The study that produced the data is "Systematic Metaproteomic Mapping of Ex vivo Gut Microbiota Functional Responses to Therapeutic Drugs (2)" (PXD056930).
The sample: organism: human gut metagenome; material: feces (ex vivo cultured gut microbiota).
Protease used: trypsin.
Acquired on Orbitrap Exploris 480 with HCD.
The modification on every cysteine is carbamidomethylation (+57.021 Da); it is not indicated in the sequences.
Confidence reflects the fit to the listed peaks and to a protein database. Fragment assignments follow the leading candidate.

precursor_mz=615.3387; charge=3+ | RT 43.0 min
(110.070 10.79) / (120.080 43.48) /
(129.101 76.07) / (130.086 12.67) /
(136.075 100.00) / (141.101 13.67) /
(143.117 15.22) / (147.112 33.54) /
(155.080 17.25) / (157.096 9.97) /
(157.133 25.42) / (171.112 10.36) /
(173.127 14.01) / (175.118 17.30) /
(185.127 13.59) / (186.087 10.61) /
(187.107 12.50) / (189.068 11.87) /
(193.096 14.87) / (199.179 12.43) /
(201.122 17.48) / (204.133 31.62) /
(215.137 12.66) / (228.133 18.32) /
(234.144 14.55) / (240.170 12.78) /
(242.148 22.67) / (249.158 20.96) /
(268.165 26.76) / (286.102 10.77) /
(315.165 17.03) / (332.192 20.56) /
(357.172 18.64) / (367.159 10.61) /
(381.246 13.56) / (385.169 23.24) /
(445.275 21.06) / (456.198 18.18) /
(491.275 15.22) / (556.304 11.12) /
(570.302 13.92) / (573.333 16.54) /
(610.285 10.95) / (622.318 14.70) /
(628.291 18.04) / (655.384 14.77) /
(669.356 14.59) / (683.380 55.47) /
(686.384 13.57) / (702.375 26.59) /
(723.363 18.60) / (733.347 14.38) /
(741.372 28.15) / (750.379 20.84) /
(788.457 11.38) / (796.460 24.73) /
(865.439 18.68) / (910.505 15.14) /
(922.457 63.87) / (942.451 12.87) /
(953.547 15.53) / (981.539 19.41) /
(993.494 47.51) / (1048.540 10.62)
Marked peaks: 147.112 -> y1; 234.144 -> y2; 622.318 -> y5; 750.379 -> y6; 1048.540 -> y9; 570.302 -> b5; 683.380 -> b6; 796.460 -> b7; 910.505 -> b8; 981.539 -> b9; 491.275 -> b9^2+; 129.101 -> y1-18; 130.086 -> y1-17; 686.384 -> y6-64; 733.347 -> y6-17; 655.384 -> a6; 953.547 -> a9
Assignment: NTRPTIINALQM[Oxidation]LQSK, high
Formula: C78H138N24O25S | Intensity explained: 28% | Backbone bonds with an ion: 9 of 15 | Residues whose order the peaks leave open: N1-T5, M12-Q14
Likely interfering peptide: ESSVAPGLLAGYEQLQGK, charge 3, m/z 616.32; its peaks: 204.133 -> y2; 332.192 -> y3; 445.275 -> y4; 573.333 -> y5; 628.291 -> b7; 702.375 -> y6; 741.372 -> b8; 865.439 -> y7; 922.457 -> y8; 993.494 -> y9